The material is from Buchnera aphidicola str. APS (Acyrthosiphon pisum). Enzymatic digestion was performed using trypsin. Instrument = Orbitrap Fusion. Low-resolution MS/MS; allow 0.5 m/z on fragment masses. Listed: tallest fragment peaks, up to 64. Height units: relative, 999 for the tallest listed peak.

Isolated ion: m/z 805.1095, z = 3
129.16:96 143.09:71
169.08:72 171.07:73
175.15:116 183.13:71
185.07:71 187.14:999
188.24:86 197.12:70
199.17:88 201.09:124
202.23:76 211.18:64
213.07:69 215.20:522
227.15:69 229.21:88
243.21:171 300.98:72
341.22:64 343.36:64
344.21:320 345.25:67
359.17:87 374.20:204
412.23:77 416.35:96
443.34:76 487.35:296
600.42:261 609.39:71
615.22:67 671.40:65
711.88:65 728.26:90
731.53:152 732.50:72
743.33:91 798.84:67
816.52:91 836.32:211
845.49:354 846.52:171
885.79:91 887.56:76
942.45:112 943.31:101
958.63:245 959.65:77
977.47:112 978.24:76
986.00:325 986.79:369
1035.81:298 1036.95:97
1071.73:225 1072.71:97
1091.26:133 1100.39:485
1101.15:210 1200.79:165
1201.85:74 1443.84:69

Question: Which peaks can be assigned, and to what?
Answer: 175.15: y1+ +R | 374.20: y3+ +AQ | 487.35: y4+ +I | 600.42: y5+ +I | 300.98: y5++ | 731.53: y6+ +M | 845.49: y7+ +N | 958.63: y8+ +I | 1071.73: y9+ +L | 1200.79: y10+ +E | 836.32: y14++ | 885.79: y15++ +V | 942.45: y16++ +N | 986.00: y17++ +S | 1035.81: y18++ +V | 1100.39: y19++ +E | 215.20: b2+ +TL | 344.21: b3+ +E | 443.34: b4+ +V | 743.33: b7+ +SNV | 1091.26: y19-H2O++ | 197.12: b2-H2O+ | 187.14: a2+ | 732.50: y6+ iso1 | 846.52: y7+ iso1 | 959.65: y8+ iso1 | 1072.71: y9+ iso1 | 1201.85: y10+ iso1

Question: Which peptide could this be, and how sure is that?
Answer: TLEVSNVDLNKELINMIIAQR
Match confidence: 0.99
Other possibilities: none

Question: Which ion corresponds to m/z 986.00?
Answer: The annotation at m/z 986.00 is y17++, which stands for the last 17 residues (SNVDLNKELINMIIAQR), charge 2+.